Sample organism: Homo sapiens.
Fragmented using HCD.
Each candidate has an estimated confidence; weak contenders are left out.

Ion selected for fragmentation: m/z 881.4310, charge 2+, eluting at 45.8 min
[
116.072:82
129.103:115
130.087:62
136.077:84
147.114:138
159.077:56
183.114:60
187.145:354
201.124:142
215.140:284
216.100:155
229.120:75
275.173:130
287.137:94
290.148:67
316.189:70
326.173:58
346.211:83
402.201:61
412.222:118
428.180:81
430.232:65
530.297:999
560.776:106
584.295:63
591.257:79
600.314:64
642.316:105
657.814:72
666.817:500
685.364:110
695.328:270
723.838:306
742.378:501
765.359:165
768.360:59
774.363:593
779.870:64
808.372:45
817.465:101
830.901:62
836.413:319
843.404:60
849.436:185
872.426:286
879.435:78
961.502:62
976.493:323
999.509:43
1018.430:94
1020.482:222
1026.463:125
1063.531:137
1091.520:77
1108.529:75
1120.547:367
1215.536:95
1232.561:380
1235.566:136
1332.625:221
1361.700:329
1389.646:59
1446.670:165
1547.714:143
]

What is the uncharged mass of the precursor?
It is 1760.847 Da, since (m/z − 1.00728) × 2 gives that value.

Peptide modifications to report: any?
No, none to report.

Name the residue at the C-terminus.
K, that is, lysine.

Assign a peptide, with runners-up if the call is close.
{"TLTGGPDGSPHPDPSAGAK": "99%"}

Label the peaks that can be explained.
y1-H2O: 129.10
y1-NH3: 130.09
y1: 147.11
int(TG): 159.08
a2: 187.15
y2-NH3: 201.12
b2: 215.14
int(TGG): 216.10
y3: 275.17
int(SAGA): 287.14
b3: 316.19
y4: 346.21
b5-H2O: 412.22
b5: 430.23
y6: 530.30
y12 2+: 560.78
int(PDGSPH): 591.26
b7: 642.32
y14-H2O 2+: 657.81
y14 2+: 666.82
y15 2+: 695.33
y16 2+: 723.84
y8: 742.38
y17-H2O 2+: 765.36
b9-H2O: 768.36
y17 2+: 774.36
b18 2+: 808.37
y18 2+: 830.90
precursor-H2O 2+: 872.43
y9: 879.44
y10: 976.49
b11: 1020.48
y11: 1063.53
y12: 1120.55
b13: 1232.56
y13: 1235.57
y14: 1332.63
y15: 1389.65
y16: 1446.67
y17: 1547.71

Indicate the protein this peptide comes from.
Corneodesmosin (CDSN, Q15517), residues 466 to 484.

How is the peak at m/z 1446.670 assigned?
Peak m/z 1446.670 -> y16: the last 16 residues (GGPDGSPHPDPSAGAK), charge 1+.